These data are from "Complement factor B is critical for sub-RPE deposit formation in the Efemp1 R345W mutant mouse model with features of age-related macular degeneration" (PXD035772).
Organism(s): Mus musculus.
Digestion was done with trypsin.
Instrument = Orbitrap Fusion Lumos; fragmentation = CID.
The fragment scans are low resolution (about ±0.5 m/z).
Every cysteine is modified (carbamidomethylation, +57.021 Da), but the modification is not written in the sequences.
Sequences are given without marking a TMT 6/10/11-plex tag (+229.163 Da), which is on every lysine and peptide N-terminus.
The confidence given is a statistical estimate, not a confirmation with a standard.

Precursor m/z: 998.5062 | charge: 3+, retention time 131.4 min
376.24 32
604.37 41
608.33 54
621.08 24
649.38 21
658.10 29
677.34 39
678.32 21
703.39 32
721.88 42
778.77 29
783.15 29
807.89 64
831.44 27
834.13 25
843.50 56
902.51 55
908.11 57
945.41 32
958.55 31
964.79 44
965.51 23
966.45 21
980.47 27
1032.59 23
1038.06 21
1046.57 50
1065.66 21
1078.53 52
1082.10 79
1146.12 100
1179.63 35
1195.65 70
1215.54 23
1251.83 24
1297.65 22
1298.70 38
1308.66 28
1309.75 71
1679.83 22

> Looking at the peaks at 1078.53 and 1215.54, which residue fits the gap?
Subtraction gives 137.01, which matches the residue mass of histidine (H) (137.06).

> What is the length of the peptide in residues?
It contains 22 residues.

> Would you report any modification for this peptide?
No modification to report.

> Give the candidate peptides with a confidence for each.
* AIYNSGQDHVQNEENYAQVLDK (prob. 0.99)

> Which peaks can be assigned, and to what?
y1 +K 376.24; y3 +LD 604.37; y4 +V 703.39; y5 +Q 831.44; y6 +A 902.51; y7 +Y 1065.66; y8 +N 1179.63; y9 +E 1308.66; y12 +QNE 1679.83; y14++ +HV 958.55; b8 1078.53; b9 +H 1215.54; b9++ 608.33; b10++ +V 658.10; b11++ +Q 721.88; b12++ +N 778.77; b13++ +E 843.50; b14++ +E 908.11; b15++ +N 964.79; b16++ +Y 1046.57; b17++ +A 1082.10; b18++ +Q 1146.12; b19++ +V 1195.65; b20++ +L 1251.83; b21++ +D 1309.75; b10-NH3 1297.65

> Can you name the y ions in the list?
y1, y3, y4, y5, y6, y7, y8, y9, y12 and y14.